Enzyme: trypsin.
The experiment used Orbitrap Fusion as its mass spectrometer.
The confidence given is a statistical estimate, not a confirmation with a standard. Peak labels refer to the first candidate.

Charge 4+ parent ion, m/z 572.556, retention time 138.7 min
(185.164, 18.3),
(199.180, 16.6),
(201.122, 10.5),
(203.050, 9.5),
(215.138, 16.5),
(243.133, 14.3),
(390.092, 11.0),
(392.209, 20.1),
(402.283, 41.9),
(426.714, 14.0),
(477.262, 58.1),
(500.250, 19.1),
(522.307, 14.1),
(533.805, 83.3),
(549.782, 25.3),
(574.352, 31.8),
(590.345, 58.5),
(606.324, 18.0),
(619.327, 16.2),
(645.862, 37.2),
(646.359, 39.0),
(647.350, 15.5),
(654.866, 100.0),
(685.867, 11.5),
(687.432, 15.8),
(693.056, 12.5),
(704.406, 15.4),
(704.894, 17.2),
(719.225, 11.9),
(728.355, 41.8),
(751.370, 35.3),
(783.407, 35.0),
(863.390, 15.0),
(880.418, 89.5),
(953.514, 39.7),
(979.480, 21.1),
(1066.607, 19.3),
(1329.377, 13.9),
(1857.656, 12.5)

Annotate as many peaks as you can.
TL internal at 215.138, EI internal at 243.133, y6++ at 392.209, y3 at 402.283, y8++ at 477.262, EDVR internal at 500.250, b5 at 522.307, y9++ at 533.805, y10++ at 590.345, b6-NH3 at 619.327, y11-H2O++ at 645.862, y5 at 646.359, y11++ at 654.866, y12++ at 704.406, b7 at 751.370, y6 at 783.407, b8-NH3 at 863.390, b8 at 880.418, y8 at 953.514, b9 at 979.480, y9 at 1066.607

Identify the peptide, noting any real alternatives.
{"GTLHLNDEVEIIGIHEDVRK": "secure"}